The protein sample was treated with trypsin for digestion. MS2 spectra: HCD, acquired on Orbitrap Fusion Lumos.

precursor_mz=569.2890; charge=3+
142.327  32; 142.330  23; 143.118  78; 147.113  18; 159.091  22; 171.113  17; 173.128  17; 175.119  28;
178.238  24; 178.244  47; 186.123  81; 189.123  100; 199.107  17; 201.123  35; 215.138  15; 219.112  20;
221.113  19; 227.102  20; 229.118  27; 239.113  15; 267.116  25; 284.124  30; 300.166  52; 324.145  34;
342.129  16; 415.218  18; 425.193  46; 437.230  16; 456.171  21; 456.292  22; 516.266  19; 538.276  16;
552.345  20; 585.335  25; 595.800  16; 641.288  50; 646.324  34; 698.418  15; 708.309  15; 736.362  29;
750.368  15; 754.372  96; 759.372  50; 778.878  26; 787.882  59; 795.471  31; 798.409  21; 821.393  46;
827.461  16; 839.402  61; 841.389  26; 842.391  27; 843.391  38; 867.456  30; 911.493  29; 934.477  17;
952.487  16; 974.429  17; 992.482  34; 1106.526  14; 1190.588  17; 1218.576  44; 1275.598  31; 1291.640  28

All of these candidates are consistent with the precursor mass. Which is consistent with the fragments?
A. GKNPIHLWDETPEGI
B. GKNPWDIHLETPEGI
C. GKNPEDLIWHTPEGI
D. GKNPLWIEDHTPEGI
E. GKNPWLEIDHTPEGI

Candidate C. Matched b and y ions by option: 11 for A, 11 for B, 16 for C, 11 for D and 11 for E.

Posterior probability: 99%
What each peak is: y2 at 189.12; b7 at 754.37; b2 at 186.12; y7 at 839.40; b14(2+) at 787.88; b3 at 300.17; b13(2+) at 759.37; b6 at 641.29; internal WHT at 425.19; y7-H2O at 821.39; internal DL-CO at 201.12; internal WH at 324.15; b11(2+) at 646.32; b8 at 867.46; internal PEG at 284.12; b7-H2O at 736.36; b11 at 1291.64; internal DL at 229.12; b14-H2O(2+) at 778.88; immonium W at 159.09; internal NPED at 456.17; internal PE at 227.10; y5 at 516.27; y4 at 415.22; y2-H2O at 171.11; internal TP at 199.11; y8-H2O at 934.48; b10 at 1190.59; internal PED at 342.13; y8 at 952.49; internal IWHT at 538.28; internal IWH at 437.23; b10(2+) at 595.80; b13-H2O(2+) at 750.37; internal HT at 239.11